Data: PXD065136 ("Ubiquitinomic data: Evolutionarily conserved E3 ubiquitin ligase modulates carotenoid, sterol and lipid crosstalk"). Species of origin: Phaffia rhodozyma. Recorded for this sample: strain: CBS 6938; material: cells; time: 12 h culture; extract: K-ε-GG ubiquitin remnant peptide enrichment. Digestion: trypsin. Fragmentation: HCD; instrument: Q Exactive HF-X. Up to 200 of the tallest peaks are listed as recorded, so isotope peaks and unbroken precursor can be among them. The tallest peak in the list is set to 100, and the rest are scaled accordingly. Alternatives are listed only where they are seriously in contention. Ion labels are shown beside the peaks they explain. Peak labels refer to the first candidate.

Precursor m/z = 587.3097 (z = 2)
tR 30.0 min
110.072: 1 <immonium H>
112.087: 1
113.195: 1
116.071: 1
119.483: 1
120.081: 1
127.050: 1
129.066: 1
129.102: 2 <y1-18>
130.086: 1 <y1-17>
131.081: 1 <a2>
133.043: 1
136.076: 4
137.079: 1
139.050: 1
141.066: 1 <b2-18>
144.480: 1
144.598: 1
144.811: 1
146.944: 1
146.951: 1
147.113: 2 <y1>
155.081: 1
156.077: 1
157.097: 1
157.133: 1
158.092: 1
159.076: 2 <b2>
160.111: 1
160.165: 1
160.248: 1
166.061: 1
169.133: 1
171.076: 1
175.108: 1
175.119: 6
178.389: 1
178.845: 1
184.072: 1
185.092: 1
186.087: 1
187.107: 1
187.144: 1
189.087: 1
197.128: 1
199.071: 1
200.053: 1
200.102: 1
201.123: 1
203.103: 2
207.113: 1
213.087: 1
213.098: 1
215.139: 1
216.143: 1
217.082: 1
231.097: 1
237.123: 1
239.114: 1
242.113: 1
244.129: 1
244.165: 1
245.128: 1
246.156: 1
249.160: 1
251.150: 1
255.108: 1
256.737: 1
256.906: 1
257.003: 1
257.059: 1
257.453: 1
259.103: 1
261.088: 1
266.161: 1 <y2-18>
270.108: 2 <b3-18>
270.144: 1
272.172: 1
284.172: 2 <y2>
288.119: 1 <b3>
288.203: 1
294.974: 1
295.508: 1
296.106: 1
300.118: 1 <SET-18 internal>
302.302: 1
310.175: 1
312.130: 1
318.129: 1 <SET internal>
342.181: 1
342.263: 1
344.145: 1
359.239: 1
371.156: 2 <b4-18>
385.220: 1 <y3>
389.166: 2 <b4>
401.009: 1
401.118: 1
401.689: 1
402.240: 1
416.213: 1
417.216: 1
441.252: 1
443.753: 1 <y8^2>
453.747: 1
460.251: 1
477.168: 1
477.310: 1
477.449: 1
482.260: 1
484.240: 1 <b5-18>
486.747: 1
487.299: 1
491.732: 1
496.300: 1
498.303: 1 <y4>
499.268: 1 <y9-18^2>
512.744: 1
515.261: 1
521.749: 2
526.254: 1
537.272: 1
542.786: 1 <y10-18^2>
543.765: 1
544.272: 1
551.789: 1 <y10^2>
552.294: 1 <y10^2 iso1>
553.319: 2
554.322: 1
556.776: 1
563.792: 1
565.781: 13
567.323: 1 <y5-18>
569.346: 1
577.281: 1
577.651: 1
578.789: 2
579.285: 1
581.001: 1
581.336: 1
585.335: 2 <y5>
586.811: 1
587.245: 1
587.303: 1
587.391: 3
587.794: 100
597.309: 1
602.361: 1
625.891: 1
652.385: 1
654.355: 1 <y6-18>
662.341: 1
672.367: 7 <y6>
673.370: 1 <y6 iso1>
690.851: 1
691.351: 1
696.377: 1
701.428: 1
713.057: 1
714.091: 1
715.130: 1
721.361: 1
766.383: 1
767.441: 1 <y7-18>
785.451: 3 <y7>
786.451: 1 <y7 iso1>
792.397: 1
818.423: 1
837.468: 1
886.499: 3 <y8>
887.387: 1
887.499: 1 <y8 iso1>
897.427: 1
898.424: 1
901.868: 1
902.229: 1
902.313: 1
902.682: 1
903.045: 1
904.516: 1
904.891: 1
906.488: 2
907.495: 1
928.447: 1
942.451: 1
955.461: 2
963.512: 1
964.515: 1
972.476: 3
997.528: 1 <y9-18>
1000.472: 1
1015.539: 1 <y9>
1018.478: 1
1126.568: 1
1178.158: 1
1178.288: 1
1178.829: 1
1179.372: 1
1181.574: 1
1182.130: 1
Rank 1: ASETISSLTHK [almost certain]
Modified residues: none | Calculated mass: 1172.6037 Da | Error: +1.0 ppm | Bonds covered: 10 of 10 | Source protein: MICOS complex subunit MIC60 (A0A0F7SIR0) | Residues: 196-206 | Observed mass: 1172.605 Da